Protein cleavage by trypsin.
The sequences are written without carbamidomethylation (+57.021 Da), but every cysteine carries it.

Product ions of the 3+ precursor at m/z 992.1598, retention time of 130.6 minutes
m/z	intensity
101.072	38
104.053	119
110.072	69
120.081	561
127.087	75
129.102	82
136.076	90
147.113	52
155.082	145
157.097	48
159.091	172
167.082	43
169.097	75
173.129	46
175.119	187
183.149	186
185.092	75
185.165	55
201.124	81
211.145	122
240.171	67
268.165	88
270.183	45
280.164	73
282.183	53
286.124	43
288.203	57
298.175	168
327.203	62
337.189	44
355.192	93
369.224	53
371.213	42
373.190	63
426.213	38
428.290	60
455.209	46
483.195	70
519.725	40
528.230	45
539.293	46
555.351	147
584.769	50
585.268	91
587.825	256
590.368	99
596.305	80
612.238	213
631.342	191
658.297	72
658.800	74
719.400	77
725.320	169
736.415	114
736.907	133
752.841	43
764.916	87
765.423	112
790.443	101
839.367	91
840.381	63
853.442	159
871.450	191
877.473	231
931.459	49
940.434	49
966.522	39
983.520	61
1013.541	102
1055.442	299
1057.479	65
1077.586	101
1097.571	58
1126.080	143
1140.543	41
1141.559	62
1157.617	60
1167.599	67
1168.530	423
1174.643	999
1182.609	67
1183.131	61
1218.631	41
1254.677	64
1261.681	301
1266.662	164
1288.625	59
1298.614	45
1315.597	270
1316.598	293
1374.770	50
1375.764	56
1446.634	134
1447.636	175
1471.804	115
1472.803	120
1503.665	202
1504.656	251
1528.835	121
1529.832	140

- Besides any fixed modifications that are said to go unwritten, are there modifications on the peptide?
  Yes, it bears cyclisation to pyroglutamate on the N-terminus.

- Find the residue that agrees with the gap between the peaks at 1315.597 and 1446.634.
  The spacing of 131.037 matches methionine (M), whose residue mass is 131.040.

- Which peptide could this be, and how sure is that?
  * [Gln->pyro-Glu]-QAYHEINTDLFMGPLSPSLSAESSLKR - 0.99

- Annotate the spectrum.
  * 1174.643 = y11
* 120.081 = Imm-F
* 1168.530 = b10
* 1261.681 = y12
* 1055.442 = b9
* 1316.598 = b11 isotope
* 1315.597 = b11
* 587.825 = y11++
* 1504.656 = b13 isotope
* 877.473 = y8
* 612.238 = b5
* 1503.665 = b13
* 631.342 = y12++
* 175.119 = y1
* 183.149 = int. PL-CO
* 1447.636 = b12 isotope
* 725.320 = b6
* 298.175 = int. PLS
* 155.082 = a2
* 1529.832 = y15 isotope
* 1446.634 = b12
* 211.145 = int. PL
* 1528.835 = y15
* 1472.803 = y14 isotope
* 104.053 = Imm-M
* 1471.804 = y14
* 736.415 = y14++
* 765.423 = y15++ isotope
* 790.443 = y7
* 1077.586 = y10
* 590.368 = y5
* 839.367 = b7
* 136.076 = Imm-Y
* 268.165 = int. GPL
* 764.916 = y15++
* 201.124 = int. LS
* 719.400 = y6
* 185.092 = int. SP
* 658.800 = b11++ isotope
* 280.164 = int. PLS-H2O
* 658.297 = b11++
* 483.195 = b4
* 110.072 = Imm-H
* 1157.617 = y11-NH3
* 1375.764 = y13 isotope
* 1374.770 = y13
* 584.769 = b10++
* 940.434 = b8
* 157.097 = int. SP-CO
* 173.129 = int. LS-CO
* 539.293 = y10++
* 528.230 = b9++
* 167.082 = int. SP-H2O
* 286.124 = int. MGP
* 101.072 = Imm-Q

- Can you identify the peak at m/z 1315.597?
  You are looking at b11 at m/z 1315.597, which corresponds to the first 11 residues (QAYHEINTDLF), charge 1+.

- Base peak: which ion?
  You are looking at y11 at m/z 1174.643, which corresponds to the last 11 residues (PSLSAESSLKR), charge 1+.